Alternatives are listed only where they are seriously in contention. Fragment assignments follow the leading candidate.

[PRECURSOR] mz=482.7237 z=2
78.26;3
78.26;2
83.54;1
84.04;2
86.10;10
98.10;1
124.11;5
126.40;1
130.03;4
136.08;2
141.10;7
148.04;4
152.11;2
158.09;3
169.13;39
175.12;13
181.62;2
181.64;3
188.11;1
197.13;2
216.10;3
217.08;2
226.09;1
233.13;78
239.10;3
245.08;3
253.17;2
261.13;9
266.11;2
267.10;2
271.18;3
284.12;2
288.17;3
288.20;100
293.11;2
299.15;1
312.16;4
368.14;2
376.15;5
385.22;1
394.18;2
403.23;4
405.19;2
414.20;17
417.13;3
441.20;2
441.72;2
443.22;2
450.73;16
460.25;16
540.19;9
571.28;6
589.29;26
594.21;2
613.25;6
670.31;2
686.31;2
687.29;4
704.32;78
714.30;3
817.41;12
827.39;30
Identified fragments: 84.04 [imm. E-H2O]; 86.10 [imm. L/I]; 158.09 [y1-NH3]; 175.12 [y1]; 197.13 [b2-CH4SO]; 217.08 [internal DE-CO]; 233.13 [a2]; 245.08 [internal DE]; 261.13 [b2]; 271.18 [y2-NH3]; 288.20 [y2]; 312.16 [b3-CH4SO]; 376.15 [b3]; 385.22 [y3-H2O]; 403.23 [y3]; 417.13 [internal DEGD]; 441.20 [b4-CH4SO]; 443.22 [y4-NH3]; 450.73 [parent-CH4SO++]; 460.25 [y4]; 571.28 [y5-H2O]; 589.29 [y5]; 613.25 [b6-CH4SO]; 686.31 [y6-H2O]; 687.29 [y6-NH3]; 704.32 [y6]; 817.41 [y7]
Sequence: M[Oxidation]IDEGDLR (prob. 0.99)
Mods: oxidation on M1 | Formula: C38H65N11O16S | Precursor error: -0.3 ppm | Matched intensity: 71% | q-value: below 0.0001 | Source protein: Geranylgeranyl diphosphate reductase, chloroplastic (CHLP, Q9CA67) | Species: Arabidopsis thaliana | Precursor neutral mass: 963.433 Da | Stretches of unproven order: none

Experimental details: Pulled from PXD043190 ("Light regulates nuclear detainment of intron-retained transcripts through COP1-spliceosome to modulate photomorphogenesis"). Sample organism: Arabidopsis thaliana. The protein sample was treated with trypsin for digestion. The instrument in this experiment was Orbitrap Fusion; ions were fragmented by HCD.